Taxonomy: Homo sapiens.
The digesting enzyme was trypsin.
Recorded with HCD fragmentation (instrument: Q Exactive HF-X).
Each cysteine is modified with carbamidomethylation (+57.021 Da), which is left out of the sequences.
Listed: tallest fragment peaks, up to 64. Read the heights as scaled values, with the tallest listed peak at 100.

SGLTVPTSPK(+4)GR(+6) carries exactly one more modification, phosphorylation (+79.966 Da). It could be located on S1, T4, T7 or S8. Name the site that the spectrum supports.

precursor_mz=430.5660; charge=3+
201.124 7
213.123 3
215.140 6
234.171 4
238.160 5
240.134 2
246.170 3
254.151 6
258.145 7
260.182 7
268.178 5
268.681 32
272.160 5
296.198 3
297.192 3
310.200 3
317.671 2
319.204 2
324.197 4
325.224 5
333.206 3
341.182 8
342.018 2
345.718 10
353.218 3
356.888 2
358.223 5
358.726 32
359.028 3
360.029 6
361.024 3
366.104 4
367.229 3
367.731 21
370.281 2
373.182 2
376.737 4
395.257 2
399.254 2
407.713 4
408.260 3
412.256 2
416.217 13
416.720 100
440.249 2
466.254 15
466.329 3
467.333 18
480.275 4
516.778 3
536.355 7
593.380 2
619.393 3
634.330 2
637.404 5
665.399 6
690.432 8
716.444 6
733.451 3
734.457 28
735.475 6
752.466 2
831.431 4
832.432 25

So it is S8: SGLTVPTS(ph)PK(+4)GR(+6). It is S8, and not T7, that fits y5 2+ at 317.671 and y5 at 634.330. y7 2+ at 416.720, y8 2+ at 466.254 and y7 at 832.432 will fit S8 but will not fit T4. Putting the modification on S8 matches y7 2+ at 416.720, y8 2+ at 466.254 and y7 at 832.432; putting it on S1 does not.

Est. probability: 99%
Identified fragments:
m/z 416.720: y7 2+
m/z 268.681: y5-H3PO4 2+
m/z 734.457: y7-H3PO4
m/z 832.432: y7
m/z 367.731: y7-H3PO4 2+
m/z 467.333: y4
m/z 466.254: y8 2+
m/z 341.182: b4-H2O
m/z 536.355: y5-H3PO4
m/z 201.124: int(TV)
m/z 258.145: b3
m/z 254.151: int(GLT-H2O)
m/z 215.140: int(LT)
m/z 637.404: y6-H3PO4
m/z 238.160: y2
m/z 272.160: int(GLT)
m/z 234.171: y4 2+
m/z 407.713: y7-H2O 2+
m/z 366.104: int(PTS(ph))
m/z 516.778: y9 2+
m/z 240.134: b3-H2O
m/z 317.671: y5 2+
m/z 370.281: y3
m/z 319.204: y6-H3PO4 2+
m/z 440.249: b5-H2O
m/z 634.330: y5